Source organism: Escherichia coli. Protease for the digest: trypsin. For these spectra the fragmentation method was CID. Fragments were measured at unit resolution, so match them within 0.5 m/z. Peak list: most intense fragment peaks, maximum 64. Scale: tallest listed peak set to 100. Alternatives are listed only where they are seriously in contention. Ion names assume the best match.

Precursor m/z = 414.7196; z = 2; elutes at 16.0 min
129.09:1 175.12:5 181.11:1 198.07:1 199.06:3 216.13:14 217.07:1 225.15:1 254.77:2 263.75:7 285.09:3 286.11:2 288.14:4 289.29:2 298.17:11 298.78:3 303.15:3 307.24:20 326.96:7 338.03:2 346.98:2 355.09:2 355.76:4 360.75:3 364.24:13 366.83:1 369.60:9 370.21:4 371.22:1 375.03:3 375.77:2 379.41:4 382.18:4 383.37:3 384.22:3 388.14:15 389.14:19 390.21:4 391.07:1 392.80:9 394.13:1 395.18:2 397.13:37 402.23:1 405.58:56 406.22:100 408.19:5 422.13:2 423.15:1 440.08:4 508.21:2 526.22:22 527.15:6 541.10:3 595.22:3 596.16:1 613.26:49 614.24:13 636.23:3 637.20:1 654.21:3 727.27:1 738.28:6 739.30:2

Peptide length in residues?
Residue count: 7.

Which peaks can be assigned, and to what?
{"175.12": "y1", "288.14": "y2", "389.14": "y3", "526.22": "y4", "263.75": "y4 2+", "613.26": "y5", "307.24": "y5 2+", "364.24": "y6 2+", "216.13": "b2", "303.15": "b3", "440.08": "b4", "541.10": "b5", "654.21": "b6", "595.22": "y5-H2O", "298.17": "y5-H2O 2+", "199.06": "b2-NH3", "285.09": "b3-H2O", "636.23": "b6-H2O", "405.58": "prec-H2O 2+", "390.21": "y3 isotope", "527.15": "y4 isotope", "596.16": "y5-H2O isotope", "614.24": "y5 isotope"}

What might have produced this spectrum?
* TNSHTIR, 0.99